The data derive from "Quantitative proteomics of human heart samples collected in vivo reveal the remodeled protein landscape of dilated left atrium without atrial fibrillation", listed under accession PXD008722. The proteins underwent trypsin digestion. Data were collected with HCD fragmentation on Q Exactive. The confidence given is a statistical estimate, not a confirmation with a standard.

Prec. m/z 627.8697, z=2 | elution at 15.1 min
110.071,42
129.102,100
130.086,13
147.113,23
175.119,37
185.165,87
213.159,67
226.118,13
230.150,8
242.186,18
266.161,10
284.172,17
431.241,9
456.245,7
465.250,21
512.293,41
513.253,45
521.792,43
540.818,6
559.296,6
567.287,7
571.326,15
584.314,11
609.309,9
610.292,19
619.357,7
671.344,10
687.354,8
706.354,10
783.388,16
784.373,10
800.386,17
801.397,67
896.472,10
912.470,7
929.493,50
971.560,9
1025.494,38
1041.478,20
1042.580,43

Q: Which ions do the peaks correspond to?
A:
y1+ +K	147.113
y2+ +H	284.172
y3+ +F	431.241
y4+ +Q	559.296
y5+ +Q	687.354
y6+ +N	801.397
y7+ +K	929.493
y7++	465.250
y8+ +I	1042.580
y8++	521.792
y9++ +V	571.326
b2+ +LV	213.159
b8+	971.560
y1-H2O+	129.102
y1-NH3+	130.086
y2-H2O+	266.161
y6-NH3+	784.373
y7-NH3+	912.470
a2+	185.165
p-NH3++	619.357
internal IK	242.186
Imm-H	110.071

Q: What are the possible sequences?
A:
1. LVIKNQQFHK (prob. 99%)

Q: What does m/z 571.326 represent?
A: That peak, m/z 571.326, is y9++: the last 9 residues (VIKNQQFHK), charge 2+.

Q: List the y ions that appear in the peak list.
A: y1, y2, y3, y4, y5, y6, y7, y8 and y9.